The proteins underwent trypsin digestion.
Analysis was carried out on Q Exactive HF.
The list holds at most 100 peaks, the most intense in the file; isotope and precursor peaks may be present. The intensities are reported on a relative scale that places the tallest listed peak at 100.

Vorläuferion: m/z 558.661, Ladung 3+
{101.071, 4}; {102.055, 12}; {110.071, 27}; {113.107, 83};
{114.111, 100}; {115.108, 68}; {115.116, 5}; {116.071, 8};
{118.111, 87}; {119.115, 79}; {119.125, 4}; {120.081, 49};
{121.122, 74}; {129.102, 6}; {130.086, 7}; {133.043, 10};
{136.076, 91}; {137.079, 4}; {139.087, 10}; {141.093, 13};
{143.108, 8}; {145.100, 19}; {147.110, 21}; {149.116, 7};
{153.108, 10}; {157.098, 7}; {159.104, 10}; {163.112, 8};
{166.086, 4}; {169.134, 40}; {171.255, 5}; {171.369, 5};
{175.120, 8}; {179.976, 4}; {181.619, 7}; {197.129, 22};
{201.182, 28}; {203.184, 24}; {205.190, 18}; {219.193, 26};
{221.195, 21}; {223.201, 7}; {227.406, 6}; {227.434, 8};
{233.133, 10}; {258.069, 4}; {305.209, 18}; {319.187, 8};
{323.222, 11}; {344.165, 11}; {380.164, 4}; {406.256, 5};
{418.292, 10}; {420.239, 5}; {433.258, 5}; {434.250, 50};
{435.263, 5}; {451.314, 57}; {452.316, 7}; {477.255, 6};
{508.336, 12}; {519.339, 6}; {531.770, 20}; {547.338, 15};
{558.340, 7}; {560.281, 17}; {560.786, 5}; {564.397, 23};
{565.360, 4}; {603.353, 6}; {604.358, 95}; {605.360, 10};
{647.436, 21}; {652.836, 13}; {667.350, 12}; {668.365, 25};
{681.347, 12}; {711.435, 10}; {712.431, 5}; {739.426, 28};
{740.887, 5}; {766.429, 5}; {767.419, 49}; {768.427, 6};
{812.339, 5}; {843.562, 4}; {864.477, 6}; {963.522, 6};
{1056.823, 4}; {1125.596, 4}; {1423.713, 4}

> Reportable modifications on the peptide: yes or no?
Yes, as follows: an iTRAQ 8-plex tag on the N-terminus, oxidation on M7 and an iTRAQ 8-plex tag on K9.

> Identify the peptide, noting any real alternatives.
1. (itraq8)-EIGYPVM(ox)IK(itraq8) 0.99

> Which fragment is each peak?
102.06 E immonium, 113.11 reporter, 114.11 reporter, 115.11 reporter, 115.12 reporter, 118.11 reporter, 119.12 reporter, 121.12 reporter, 136.08 Y immonium, 137.08 Y immonium isotope, 305.21 whole tag, 406.26 a1, 434.25 b1, 451.31 y1, 452.32 y1 isotope, 519.34 a2, 547.34 b2, 564.40 y2, 604.36 b3, 605.36 b3 isotope, 647.44 y3-CH4SO, 711.44 y3, 739.43 a4, 767.42 b4, 768.43 b4 isotope, 864.48 b5

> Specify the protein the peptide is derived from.
Propionyl-CoA carboxylase alpha chain, mitochondrial (A0A8C2QZG2), residues 155 to 163 (not unique: other genes encoding it, 2).

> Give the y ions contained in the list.
y1, y2 and y3.